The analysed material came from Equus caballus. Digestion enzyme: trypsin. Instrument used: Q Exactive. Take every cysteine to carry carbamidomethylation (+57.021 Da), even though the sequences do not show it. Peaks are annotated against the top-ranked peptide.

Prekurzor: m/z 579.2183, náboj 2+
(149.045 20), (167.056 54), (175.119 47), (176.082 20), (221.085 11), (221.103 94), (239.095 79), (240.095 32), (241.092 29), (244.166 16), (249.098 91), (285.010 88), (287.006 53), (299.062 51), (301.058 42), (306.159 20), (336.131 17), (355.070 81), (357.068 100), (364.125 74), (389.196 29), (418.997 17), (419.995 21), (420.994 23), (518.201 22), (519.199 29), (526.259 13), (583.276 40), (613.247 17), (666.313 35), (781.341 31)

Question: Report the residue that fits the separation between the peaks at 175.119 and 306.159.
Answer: The separation is 131.040, consistent with methionine (M) at residue mass 131.040.

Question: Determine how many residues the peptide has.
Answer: It has 9 residues.

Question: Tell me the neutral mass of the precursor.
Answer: Take the m/z, subtract 1.00728, multiply what remains by 2, and you get 1156.422 Da.

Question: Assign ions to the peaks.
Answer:
| m/z | ion |
|---|---|
| 175.119 | y1 |
| 306.159 | y2 |
| 249.098 | b2 |
| 364.125 | b3 |
| 389.196 | y3-64 |
| 526.259 | y4-64 |
| 583.276 | y5-64 |
| 221.103 | a2 |
| 336.131 | a3 |

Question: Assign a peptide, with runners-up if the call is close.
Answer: (pyro)-QHDM(ox)GHM(ox)MR (85%); (pyro)-QHDM(ox)GHMM(ox)R (10%)
The doubt is over which residue is modified.

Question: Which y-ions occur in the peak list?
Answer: y1 and y2.

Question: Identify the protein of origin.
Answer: Fibronectin (FN1, Q28377), residues 487 to 495.

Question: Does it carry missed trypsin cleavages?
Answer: None present.

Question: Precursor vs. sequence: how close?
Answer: Taking 579.2179 as the calculated m/z, the error equals +0.7 ppm.